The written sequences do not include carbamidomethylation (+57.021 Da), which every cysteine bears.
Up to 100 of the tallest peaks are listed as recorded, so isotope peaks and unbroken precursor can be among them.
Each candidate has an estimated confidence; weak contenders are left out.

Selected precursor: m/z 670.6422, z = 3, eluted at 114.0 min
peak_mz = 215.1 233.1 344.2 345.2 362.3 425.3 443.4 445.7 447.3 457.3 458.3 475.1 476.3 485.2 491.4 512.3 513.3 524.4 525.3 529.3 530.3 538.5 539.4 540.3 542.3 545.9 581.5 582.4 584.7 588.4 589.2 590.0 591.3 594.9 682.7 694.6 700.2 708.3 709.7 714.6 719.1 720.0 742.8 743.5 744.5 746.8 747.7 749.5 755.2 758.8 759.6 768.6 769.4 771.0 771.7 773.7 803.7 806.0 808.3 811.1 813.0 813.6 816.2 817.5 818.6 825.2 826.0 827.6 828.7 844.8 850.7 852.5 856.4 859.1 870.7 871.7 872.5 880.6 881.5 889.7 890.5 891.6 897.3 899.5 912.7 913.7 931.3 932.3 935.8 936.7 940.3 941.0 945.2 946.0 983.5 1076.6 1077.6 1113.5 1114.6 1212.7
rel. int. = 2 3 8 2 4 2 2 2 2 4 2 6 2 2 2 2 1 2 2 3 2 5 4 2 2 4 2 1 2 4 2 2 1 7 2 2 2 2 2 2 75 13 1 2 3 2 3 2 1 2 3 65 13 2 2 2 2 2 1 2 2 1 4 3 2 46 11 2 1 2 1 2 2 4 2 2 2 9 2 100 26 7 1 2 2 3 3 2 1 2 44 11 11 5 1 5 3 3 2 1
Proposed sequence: MTELVTCVWFDHGEASK
Confidence: confident, 99%
Runners-up: -
Mods: only the fixed ones
Calculated monoisotopic mass: 2008.9023 Da
Bonds covered: 10 of 16
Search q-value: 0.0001
Source protein: PhnB-like domain-containing protein (B9G79_09670, A0A1Z3N8R5)
Observed mass: 2008.905 Da
Order not shown by the fragments: T6-C7, D11-H12, G13-K17
Peak annotations: 215.1 b(2)-H2O, 233.1 b(2), 344.2 b(3)-H2O, 362.3 b(3), 445.7 y(8)^2+, 457.3 b(4)-H2O, 491.4 y(5), 588.4 y(10)^2+, 719.1 y(12)^2+, 743.5 y(7), 768.6 y(13)^2+, 817.5 b(7)-H2O, 818.6 b(7)-H2O isotope, 825.2 y(14)^2+, 889.7 y(15)^2+, 940.3 y(16)^2+, 1076.6 y(9), 1077.6 y(9) isotope

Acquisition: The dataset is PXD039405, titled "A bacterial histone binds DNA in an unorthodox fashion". Conditions of this sample: organism: Bdellovibrio bacteriovorus; material: cells; extract: sucrose gradient top fraction (soluble cytosolic proteins); method: LTQ Orbitrap Velos, CID, 120 min stepped gradient. Proteolysis was carried out with trypsin. Frag. method: CID. The fragment scans are low resolution (about ±0.5 m/z).